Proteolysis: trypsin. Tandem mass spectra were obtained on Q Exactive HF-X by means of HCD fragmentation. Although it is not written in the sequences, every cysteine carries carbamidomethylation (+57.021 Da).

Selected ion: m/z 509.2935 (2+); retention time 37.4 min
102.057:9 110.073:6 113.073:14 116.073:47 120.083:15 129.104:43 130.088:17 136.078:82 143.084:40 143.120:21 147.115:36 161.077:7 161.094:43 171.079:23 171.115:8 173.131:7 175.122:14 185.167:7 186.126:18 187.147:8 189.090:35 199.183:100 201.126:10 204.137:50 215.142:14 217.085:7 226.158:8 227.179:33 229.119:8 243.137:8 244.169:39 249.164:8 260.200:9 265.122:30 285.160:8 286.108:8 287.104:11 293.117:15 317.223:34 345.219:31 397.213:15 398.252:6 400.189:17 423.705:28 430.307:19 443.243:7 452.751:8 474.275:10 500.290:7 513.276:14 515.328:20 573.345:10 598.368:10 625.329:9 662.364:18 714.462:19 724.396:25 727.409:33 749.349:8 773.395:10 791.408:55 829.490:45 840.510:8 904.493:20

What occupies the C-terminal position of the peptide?
Lysine, symbol K.

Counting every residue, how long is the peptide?
The peptide is 9 residues long.

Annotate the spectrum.
y1	147.115
y2	244.169
y3	345.219
y5	515.328
y6	662.364
y7	791.408
y8	904.493
y8²⁺	452.751
b2	227.179
y1-H2O	129.104
y1-NH3	130.088
y2-H2O	226.158
y5-H2O²⁺	249.164
y6-CH4SO	598.368
y7-CH4SO	727.409
y7-H2O	773.395
a2	199.183
precursor-H2O²⁺	500.290
imm E	102.057

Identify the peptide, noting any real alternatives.
1. LLEM[+15.9949]GITPK (confidence 99%)

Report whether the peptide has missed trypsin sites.
No, none.

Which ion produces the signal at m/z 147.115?
The peak at m/z 147.115 is y1: the last residue (K), charge 1+.